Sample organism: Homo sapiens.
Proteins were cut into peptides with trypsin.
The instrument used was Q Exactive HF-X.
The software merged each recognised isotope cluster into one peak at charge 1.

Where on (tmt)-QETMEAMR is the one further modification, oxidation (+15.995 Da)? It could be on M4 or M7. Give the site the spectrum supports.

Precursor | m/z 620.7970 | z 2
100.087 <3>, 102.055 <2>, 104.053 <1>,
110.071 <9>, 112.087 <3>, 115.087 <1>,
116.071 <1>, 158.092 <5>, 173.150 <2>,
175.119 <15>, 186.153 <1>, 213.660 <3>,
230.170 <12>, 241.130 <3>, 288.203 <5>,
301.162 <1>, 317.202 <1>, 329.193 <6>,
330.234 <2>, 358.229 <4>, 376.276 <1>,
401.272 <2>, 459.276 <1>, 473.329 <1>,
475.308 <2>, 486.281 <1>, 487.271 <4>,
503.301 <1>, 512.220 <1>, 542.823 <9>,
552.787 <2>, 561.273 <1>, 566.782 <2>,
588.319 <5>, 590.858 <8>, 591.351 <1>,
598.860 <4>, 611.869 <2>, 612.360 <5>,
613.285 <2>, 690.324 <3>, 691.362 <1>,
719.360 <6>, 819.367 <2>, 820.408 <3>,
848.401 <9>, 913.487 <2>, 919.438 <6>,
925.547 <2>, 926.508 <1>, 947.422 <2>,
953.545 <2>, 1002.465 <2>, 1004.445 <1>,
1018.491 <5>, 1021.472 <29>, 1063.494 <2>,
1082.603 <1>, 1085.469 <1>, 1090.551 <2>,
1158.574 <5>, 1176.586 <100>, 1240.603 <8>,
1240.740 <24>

M7, not M4, is consistent with b4 at 719.360, b5 at 848.401 and b6 at 919.438. The modification sits at M7, so the peptide is (tmt)-QETMEAM(ox)R.

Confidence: confident
Assigned peaks: 175.119 (y1) | 230.170 (tag ion) | 848.401 (b5) | 919.438 (b6) | 329.193 (y3-CH4SO) | 719.360 (b4) | 158.092 (y1-NH3) | 588.319 (b3) | 358.229 (b1) | 487.271 (b2) | 690.324 (y6-CH4SO) | 820.408 (a5) | 112.087 (immonium R-NH3) | 330.234 (a1) | 819.367 (y7-CH4SO) | 102.055 (immonium E) | 104.053 (immonium M) | 459.276 (a2) | 691.362 (a4)